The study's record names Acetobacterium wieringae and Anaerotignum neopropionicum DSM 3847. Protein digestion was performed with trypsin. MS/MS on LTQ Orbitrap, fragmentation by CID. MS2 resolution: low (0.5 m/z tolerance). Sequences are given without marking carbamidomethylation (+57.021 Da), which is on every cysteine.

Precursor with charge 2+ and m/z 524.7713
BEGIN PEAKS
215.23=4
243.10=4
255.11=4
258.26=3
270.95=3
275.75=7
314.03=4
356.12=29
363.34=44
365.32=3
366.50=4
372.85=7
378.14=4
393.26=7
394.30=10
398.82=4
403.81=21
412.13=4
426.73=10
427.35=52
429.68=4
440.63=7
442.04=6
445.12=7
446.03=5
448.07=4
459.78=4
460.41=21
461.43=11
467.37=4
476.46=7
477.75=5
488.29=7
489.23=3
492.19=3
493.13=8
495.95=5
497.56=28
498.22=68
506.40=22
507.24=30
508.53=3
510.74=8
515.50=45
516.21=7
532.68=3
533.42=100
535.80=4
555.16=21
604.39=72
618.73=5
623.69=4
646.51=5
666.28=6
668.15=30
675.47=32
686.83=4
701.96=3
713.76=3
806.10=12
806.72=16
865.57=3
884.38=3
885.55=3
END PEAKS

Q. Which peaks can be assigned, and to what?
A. [(363.34, "y3"), (476.46, "y4"), (533.42, "y5"), (604.39, "y6"), (675.47, "y7"), (806.72, "y8"), (403.81, "y8^2"), (460.41, "y9^2"), (243.10, "b2"), (356.12, "b3-18"), (427.35, "b4-18"), (498.22, "b5-18"), (555.16, "b6-18"), (215.23, "a2"), (515.50, "parent-18^2")]

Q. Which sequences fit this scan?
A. ELMAAGLSEK
Estimated probability: 0.99

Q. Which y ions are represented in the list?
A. y3, y4, y5, y6, y7, y8 and y9.